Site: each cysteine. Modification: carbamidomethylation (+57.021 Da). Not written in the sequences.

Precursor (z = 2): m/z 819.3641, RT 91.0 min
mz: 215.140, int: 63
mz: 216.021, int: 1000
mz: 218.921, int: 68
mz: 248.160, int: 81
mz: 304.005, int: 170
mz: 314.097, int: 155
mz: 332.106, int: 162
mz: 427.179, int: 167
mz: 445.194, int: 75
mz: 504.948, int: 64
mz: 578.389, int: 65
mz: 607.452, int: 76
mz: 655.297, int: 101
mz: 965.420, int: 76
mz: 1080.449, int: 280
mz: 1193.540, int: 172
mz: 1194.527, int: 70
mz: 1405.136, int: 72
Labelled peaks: 248.160 -> y(2) | 655.297 -> y(5) | 965.420 -> y(7) | 1080.449 -> y(8) | 1193.540 -> y(9) | 332.106 -> b(3) | 445.194 -> b(4) | 314.097 -> b(3)-H2O | 427.179 -> b(4)-H2O | 215.140 -> TL internal
Candidate sequences:
#1 DDTLLDFYYEDTK, probability 0.99
Intensity explained: 46% | Cleavages seen: 6 of 12 | Source protein: Long-chain-fatty-acid--CoA ligase 6 isoform X1 (acsl2, A0AC58GC87) | Location: 95-107 | Protein's organism: Danio rerio | Precursor neutral mass: 1636.714 Da

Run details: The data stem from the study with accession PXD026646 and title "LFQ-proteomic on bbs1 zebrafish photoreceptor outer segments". The sample was taken from Danio rerio. Recorded for this sample: material: photoreceptor outer segments (retina); genotype: wild type sibling; time: adult, 5 months; extract: sucrose gradient enriched outer segments. enzyme=trypsin. The instrument in this experiment was Q Exactive HF; ions were fragmented by HCD.